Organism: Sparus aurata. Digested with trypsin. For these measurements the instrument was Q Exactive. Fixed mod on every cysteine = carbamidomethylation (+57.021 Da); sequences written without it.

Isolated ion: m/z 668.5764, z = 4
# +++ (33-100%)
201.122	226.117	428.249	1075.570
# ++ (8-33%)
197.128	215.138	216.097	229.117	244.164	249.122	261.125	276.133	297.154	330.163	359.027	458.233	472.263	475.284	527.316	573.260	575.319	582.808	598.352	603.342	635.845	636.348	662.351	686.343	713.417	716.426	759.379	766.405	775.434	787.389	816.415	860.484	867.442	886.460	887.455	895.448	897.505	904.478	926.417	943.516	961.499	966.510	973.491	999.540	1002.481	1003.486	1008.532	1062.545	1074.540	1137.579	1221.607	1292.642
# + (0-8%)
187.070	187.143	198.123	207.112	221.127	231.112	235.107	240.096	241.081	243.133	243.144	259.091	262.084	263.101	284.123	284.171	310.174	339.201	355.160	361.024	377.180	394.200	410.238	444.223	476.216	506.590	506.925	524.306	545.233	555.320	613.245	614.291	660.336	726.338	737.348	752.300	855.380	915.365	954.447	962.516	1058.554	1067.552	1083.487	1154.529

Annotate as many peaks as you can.
284.17 y2, 458.23 y4, 573.26 y5, 686.34 y6, 787.39 y7, 394.20 y7 2+, 886.46 y8, 973.49 y9, 1074.54 y10, 1221.61 y11, 1292.64 y12, 759.38 y14 2+, 506.59 y14 3+, 229.12 b2, 954.45 b8, 1083.49 b9, 1154.53 b10, 201.12 a2, 297.15 int APQ, 330.16 int TID, 355.16 int PQE, 444.22 int PQAF, 613.25 int PQEEE, 506.93 y14 3+ isotope

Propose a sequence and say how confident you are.
- DLNKPQEEEAPQAFTSVTIDSSHK | confident

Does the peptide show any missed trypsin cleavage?
No, none.